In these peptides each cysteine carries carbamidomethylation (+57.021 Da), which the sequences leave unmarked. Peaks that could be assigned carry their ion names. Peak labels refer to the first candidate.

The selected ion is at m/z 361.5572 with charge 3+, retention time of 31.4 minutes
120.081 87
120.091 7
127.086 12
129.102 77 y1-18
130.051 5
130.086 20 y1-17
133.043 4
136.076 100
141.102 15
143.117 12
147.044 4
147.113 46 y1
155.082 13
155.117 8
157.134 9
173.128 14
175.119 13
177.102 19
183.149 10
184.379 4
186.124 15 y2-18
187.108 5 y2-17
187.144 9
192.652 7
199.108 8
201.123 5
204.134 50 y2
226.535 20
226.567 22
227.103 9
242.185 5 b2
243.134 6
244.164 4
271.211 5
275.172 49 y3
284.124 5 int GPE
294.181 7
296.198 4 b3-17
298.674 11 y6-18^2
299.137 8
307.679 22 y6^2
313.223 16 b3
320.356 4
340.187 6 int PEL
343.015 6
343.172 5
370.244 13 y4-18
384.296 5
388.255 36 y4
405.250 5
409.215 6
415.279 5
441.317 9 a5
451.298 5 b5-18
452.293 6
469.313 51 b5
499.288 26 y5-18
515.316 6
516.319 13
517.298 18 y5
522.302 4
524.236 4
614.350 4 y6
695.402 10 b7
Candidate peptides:
  KLAVGPELAGK	0.99
Cleavages seen: 8 of 10 | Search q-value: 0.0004 | From protein: Fructose-1,6-bisphosphatase (Ferpe_1596, H9UDR2) | Measured neutral mass: 1081.650 Da

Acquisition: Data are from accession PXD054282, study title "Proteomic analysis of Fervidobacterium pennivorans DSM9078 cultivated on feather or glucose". Source species: Fervidobacterium pennivorans DSM 9078. Sample details: strain: DSM 9078; genome: CP003260. Digestion of the proteins employed trypsin. MS used: Orbitrap Exploris 480.